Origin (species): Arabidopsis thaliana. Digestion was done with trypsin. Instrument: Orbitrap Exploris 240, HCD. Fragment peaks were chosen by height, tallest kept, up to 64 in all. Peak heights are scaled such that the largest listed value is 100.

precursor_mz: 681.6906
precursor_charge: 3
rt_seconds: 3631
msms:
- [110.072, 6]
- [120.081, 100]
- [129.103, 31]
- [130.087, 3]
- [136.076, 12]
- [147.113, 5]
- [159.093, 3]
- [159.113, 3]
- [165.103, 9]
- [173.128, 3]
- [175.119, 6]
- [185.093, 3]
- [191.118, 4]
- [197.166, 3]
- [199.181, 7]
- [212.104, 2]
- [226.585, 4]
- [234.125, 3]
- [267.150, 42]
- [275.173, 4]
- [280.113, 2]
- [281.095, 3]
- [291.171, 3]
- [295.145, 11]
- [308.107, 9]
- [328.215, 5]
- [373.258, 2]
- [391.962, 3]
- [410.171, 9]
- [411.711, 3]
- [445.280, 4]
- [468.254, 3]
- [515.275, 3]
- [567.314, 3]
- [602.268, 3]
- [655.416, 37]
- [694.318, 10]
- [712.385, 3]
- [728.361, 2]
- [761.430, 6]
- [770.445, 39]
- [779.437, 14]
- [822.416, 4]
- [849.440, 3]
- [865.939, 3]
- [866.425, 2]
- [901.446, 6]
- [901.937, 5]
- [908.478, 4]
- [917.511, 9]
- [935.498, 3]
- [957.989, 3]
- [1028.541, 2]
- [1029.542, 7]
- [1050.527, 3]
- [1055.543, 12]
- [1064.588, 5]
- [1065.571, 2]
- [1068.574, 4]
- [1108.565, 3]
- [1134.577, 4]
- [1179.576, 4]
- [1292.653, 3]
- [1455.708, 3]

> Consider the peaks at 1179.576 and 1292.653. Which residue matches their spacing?
gap=113.077; residue=leucine or isoleucine (L/I); residue mass=113.084

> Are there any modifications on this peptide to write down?
Nope.

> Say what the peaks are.
120.081: Imm-F
136.076: Imm-Y
175.119: y1
411.711: y6^2
468.254: y7^2
694.318: y5
728.361: y11^2
822.416: y6
901.446: y14^2
935.498: y7
957.989: y15^2
1050.527: y8
1108.565: b9
1179.576: y9
1292.653: y10
1455.708: y11

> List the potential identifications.
1. KLAFQYLEDLKNEFER	firm, 99%

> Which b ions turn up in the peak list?
b9.